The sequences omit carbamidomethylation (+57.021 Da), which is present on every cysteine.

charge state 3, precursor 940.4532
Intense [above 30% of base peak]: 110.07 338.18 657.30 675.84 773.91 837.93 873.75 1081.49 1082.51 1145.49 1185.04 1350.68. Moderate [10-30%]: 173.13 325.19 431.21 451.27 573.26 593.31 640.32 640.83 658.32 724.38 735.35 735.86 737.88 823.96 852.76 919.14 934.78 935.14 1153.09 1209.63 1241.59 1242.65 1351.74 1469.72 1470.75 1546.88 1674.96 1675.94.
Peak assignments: y(3) +HM[Oxidation]K (431.21) | y(5) +PE (657.30) | y(9) (1145.49) | y(20)++ (1185.04) | y(21)++ +L (1241.59) | y(22)+++ +H (873.75) | b(3) +SIH (338.18) | b(4) +L (451.27) | b(11)++ (640.32) | b(12) +A (1350.68) | b(12)++ (675.84) | b(14)++ +PV (773.91) | b(15)++ +Q (837.93) | y(9)-CH4SO (1081.49) | a(2) (173.13) | precursor-NH3+++ (934.78) | PVQ internal (325.19) | imm H (110.07)
Possible peptides:
  SIHLSDERNLNAPVQPFEDPEHM[Oxidation]K [90%]
Monoisotopic mass: 2818.3344 Da
Precursor mass error: +1.2 ppm
Bond coverage: 9 of 23
Source protein: Prolow-density lipoprotein receptor-related protein 1 (LRP1, Q07954)
Order not fixed by the main ion series: S1-I2, S5-N11, P13-V14, P16-D19, P20-E21, H22-K24

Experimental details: The sample material stems from Homo sapiens. Protease for the digest: trypsin. Spectra were acquired by HCD fragmentation.